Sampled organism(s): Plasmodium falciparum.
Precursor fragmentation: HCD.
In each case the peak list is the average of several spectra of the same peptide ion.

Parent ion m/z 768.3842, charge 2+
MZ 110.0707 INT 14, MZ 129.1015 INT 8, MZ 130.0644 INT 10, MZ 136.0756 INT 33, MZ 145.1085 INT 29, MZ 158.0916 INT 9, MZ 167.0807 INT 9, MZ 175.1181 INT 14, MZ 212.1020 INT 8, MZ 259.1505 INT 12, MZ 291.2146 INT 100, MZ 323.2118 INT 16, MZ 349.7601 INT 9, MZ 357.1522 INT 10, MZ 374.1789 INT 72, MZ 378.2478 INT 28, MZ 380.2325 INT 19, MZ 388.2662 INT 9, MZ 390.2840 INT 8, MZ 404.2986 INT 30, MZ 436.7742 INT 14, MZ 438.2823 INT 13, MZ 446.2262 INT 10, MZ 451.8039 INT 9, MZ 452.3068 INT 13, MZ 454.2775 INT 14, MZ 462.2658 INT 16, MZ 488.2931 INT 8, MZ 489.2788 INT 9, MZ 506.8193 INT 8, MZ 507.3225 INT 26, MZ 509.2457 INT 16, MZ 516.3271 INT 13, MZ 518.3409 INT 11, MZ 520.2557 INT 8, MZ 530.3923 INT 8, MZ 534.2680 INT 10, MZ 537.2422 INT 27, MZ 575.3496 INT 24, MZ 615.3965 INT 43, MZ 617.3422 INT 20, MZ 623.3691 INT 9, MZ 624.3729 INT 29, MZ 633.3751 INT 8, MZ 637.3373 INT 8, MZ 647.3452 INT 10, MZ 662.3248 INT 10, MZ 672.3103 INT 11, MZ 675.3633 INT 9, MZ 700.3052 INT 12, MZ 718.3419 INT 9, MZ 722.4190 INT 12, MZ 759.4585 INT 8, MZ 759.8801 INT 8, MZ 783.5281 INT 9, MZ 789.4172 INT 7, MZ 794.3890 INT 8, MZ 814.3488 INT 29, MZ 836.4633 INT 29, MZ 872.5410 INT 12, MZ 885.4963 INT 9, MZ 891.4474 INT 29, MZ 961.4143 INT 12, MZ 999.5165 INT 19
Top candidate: [iTRAQ4plex]-NDYYNFLSTVR
Posterior probability: 99%
Alternative assignments: none
PTMs: an iTRAQ 4-plex tag on the N-terminus
Molecular formula: C67[13C]3H102N17[15N]O21
Cleavages seen: 8 of 10
Residues the ladder does not order: S8-V10
Fragment ions:
175.1181 y1
462.2658 y4
575.3496 y5
722.4190 y6
836.4633 y7
999.5165 y8
259.1505 b1
374.1789 b2
537.2422 b3
700.3052 b4
814.3488 b5
961.4143 b6
158.0916 y1-NH3
357.1522 b2-NH3
509.2457 a3
672.3103 a4
136.0756 imm Y
145.1085 whole tag